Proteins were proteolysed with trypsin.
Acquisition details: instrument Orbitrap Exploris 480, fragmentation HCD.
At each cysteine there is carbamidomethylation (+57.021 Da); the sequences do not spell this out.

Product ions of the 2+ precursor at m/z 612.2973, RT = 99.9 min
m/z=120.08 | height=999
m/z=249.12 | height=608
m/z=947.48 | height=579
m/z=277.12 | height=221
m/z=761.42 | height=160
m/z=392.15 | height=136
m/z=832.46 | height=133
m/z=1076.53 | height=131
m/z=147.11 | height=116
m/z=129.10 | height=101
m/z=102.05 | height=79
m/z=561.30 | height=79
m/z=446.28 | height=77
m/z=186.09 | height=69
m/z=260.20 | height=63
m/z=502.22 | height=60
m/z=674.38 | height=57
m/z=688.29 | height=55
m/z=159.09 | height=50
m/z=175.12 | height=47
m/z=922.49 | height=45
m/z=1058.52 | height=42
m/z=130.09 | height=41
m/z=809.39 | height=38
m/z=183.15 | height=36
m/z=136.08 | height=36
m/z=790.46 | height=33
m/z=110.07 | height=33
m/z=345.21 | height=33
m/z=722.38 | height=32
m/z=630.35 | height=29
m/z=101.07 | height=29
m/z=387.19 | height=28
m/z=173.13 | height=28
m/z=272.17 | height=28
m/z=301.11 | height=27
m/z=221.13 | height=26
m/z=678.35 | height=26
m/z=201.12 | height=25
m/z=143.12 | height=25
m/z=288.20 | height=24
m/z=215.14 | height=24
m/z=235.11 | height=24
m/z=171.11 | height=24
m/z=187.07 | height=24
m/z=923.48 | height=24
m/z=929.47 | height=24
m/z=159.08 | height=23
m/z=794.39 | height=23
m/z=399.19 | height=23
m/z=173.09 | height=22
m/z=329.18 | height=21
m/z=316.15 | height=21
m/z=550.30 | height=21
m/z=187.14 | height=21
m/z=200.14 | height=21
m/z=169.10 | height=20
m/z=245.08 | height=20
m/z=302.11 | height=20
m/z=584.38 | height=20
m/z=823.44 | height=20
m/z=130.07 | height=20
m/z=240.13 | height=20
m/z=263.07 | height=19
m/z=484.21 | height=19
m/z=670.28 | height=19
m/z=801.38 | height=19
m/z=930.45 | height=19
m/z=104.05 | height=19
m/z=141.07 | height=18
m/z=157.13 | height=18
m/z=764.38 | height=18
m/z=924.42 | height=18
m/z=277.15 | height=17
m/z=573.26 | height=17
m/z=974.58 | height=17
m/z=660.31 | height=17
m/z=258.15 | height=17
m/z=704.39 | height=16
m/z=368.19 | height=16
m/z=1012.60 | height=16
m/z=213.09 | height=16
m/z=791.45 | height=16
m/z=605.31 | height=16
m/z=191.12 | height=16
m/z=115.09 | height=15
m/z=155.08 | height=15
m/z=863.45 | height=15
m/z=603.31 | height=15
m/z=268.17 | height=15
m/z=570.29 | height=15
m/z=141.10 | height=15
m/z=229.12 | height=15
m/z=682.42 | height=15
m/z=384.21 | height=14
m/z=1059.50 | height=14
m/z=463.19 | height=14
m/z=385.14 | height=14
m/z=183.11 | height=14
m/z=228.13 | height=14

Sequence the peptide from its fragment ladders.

The neutral mass of the precursor (m/z 612.2973, 2+) is 1222.580 Da.

y ions read from the C-terminal end; the starting point is water plus a proton (19.018):
y1 147.11: +128.09 = K
y2 260.20: +113.09 = L/I
y3 446.28: +186.08 = W
y4 561.30: +115.02 = D
y5 674.38: +113.08 = L/I
y6 761.42: +87.04 = S
y7 832.46: +71.04 = A
y8 947.48: +115.02 = D
y9 1076.53: +129.05 = E
Final y -> MH+: 147.06 = F

The b series goes from the N-terminus, and its starting value is a proton (1.007):
b2 277.12: +276.11 = perhaps E + F (order unknown)
b3 392.15: +115.03 = D
b4 463.19: +71.04 = A

FEDASLDWIK matches; calculated mass 1222.587 Da. Telling L from I takes more than these masses.

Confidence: 99%
Matched peaks:
y1: 147.11
y2: 260.20
y3: 446.28
y4: 561.30
y5: 674.38
y6: 761.42
y7: 832.46
y8: 947.48
y9: 1076.53
b2: 277.12
b3: 392.15
b4: 463.19
y1-H2O: 129.10
y1-NH3: 130.09
y5-NH3 2+: 329.18
y8-H2O: 929.47
y8-NH3: 930.45
y9-H2O: 1058.52
a2: 249.12
internal AS-H2O: 141.07
internal AS: 159.08
internal SL-CO: 173.13
internal SL-H2O: 183.11
internal DA: 187.07
internal SL: 201.12
internal LD: 229.12
internal ED: 245.08
internal DW: 302.11
internal SLD: 316.15
internal DASL: 387.19
imm E: 102.05
imm F: 120.08
imm W: 159.09